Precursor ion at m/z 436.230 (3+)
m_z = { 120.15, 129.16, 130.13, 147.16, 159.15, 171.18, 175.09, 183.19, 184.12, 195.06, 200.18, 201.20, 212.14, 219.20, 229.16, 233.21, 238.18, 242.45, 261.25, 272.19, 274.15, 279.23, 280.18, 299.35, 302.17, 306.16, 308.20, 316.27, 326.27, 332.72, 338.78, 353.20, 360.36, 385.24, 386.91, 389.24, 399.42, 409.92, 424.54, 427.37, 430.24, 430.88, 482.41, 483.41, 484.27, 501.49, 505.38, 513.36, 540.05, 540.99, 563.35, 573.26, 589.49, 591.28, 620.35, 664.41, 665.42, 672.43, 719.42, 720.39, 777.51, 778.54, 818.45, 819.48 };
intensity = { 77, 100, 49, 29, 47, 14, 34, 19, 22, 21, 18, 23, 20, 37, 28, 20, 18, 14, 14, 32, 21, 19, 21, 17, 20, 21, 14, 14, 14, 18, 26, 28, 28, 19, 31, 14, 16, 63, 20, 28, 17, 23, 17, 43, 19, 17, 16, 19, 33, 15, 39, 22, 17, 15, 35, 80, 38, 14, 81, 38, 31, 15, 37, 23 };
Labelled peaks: 147.16 is y1, 175.09 is y3 2+, 505.38 is y4, 620.35 is y5, 719.42 is y6, 818.45 is y7, 409.92 is y7 2+, 483.41 is y8 2+, 540.05 is y9 2+, 229.16 is b2, 129.16 is y1-H2O, 212.14 is b2-NH3, 360.36 is y6 2+ or y9 3+, 120.15 is immonium F, 720.39 is y6 isotope, 819.48 is y7 isotope
Candidate: NNLFVVDRSDK
How sure: confident, 99%
Bonds covered: 8 of 10; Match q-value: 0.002; Protein: AT-rich interactive domain-containing protein 1B (ARID1B, Q8NFD5); Location: 1865-1875

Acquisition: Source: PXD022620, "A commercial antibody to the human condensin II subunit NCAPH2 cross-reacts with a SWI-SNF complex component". Origin (species): Homo sapiens. Sample details: extract: on-bead tryptic digest of immunoprecipitate; method: Orbitrap Fusion. The peptides come from proteins digested with trypsin. Peptides were fragmented with HCD. Fragment tolerance: 0.5 m/z.